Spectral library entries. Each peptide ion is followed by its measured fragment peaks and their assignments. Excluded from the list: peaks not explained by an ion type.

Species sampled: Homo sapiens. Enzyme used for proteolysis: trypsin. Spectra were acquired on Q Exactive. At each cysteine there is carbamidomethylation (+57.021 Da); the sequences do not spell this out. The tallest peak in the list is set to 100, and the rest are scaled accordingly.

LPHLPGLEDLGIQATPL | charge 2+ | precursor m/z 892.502
<1142.619, 100> <b11>
<1255.705, 77> <b12>
<229.155, 32> <y2>
<1085.600, 24> <b10>
<972.519, 14> <b9>
<461.288, 8> <b4>
<571.817, 7> <b11++>
<512.237, 7> <int PGLED>
<330.201, 6> <y3>
<348.204, 5> <b3>
<397.210, 3> <int PGLE>
<251.150, 3> <int HL>
<283.141, 3> <int QAT-H2O>
<235.121, 2> <int PH>
<301.151, 2> <int QAT>
<171.113, 1> <int GL>
Confidence: almost certain